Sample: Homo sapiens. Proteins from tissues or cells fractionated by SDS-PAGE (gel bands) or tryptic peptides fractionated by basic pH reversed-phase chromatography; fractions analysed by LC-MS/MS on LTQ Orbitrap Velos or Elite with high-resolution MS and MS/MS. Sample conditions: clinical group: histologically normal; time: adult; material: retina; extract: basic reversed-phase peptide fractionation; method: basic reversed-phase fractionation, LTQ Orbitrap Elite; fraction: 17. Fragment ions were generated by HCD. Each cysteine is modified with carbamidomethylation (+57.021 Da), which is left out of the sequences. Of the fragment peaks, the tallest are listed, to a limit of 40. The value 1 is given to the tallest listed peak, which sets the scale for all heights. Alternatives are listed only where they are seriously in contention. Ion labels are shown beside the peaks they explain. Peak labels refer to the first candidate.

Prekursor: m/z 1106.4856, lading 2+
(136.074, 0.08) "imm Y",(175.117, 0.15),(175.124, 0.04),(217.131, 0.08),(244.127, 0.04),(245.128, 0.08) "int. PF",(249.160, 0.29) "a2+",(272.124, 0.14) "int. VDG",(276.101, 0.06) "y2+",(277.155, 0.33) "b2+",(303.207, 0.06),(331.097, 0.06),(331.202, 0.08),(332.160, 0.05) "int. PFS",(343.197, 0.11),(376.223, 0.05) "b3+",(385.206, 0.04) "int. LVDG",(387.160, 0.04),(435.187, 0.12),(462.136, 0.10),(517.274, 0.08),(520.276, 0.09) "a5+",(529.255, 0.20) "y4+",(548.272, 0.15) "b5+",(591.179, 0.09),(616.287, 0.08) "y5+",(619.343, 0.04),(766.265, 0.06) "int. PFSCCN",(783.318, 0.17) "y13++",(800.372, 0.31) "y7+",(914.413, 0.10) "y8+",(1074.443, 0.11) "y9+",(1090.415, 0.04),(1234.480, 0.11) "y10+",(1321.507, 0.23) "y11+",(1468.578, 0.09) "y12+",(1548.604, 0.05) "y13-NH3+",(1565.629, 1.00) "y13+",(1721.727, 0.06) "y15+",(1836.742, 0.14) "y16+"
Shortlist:
- YLVDGVPFSCCNPSSPRPC [99%]
Elemental formula: C94H142N26O30S3
Calculated mass: 2210.9547 Da
Bonds covered: 14 of 18
Source protein: Peripherin-2 (PRPH2, P23942)
Residues: 204-222
Organism: Homo sapiens
Residues whose order the peaks leave open: Y1-L2, P13-S14, P16-R17, P18-C19